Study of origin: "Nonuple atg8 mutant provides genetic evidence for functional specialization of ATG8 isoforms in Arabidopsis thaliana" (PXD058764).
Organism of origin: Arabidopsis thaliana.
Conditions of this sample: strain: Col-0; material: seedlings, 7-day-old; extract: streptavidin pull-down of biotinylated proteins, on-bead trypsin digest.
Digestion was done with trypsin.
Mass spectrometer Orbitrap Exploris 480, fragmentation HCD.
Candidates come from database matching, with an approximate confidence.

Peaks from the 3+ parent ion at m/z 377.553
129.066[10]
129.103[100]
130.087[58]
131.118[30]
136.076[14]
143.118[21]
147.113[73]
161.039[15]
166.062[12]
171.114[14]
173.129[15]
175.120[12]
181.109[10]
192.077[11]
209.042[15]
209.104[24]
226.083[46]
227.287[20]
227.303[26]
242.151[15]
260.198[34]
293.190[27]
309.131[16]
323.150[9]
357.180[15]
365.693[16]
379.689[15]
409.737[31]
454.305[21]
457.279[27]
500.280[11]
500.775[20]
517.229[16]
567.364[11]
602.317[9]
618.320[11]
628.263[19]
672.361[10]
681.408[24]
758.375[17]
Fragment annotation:
147.113 → y1
260.198 → y2
567.364 → y5
681.408 → y6
409.737 → y7^2
242.151 → b2
758.375 → b7
379.689 → b7^2
129.103 → y1-18
130.087 → y1-17
500.775 → y9-17^2
309.131 → internal HNG
323.150 → internal AHN
Rank 1: LQAHNGHILK (99%)
Mods: none | Matched intensity: 47% | Cleavages seen: 7 of 9 | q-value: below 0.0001 | Precursor neutral mass: 1129.637 Da